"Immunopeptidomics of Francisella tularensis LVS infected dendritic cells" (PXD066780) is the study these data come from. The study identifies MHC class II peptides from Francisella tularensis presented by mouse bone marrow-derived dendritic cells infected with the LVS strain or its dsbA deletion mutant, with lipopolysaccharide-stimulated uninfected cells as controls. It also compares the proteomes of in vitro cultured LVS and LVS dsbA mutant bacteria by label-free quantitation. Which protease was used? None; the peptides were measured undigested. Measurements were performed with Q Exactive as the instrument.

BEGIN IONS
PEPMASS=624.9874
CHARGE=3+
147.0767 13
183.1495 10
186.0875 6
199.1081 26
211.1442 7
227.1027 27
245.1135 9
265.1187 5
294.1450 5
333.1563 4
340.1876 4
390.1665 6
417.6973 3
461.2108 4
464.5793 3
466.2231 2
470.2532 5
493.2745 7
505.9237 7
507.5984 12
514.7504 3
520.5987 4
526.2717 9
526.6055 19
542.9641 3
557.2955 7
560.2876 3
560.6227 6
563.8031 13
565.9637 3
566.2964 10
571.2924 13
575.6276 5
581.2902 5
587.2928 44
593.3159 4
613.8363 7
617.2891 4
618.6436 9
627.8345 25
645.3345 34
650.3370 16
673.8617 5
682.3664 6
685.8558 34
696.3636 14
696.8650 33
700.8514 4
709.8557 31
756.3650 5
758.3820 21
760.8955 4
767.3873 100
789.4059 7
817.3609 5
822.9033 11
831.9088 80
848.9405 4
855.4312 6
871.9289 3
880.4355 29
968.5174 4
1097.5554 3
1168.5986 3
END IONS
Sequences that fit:
1. LPEYANAEIVRTRDPE: 99%
Calculated monoisotopic mass: 1871.9377 Da | Matched intensity: 54% | Bond coverage: 9 of 15 | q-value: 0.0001 | Species: Mus musculus | Observed mass: 1871.940 Da | Residues the ladder does not order: A7-E8, I9-R11, T12-D14, P15-E16
Peak identities: y2 at 245.1135 | y5 at 617.2891 | y8++ at 493.2745 | y10++ at 593.3159 | y11++ at 650.3370 | y12++ at 685.8558 | y13++ at 767.3873 | y14++ at 831.9088 | y15++ at 880.4355 | y15+++ at 587.2928 | b2 at 211.1442 | b3 at 340.1876 | y2-H2O at 227.1027 | y6-NH3 at 756.3650 | y7-NH3 at 855.4312 | y8-NH3 at 968.5174 | y9-NH3 at 1097.5554 | y10-NH3 at 1168.5986 | y13-H2O++ at 758.3820 | y14-H2O++ at 822.9033 | y15-NH3++ at 871.9289 | a2 at 183.1495 | internal AN at 186.0875 | internal PEY at 390.1665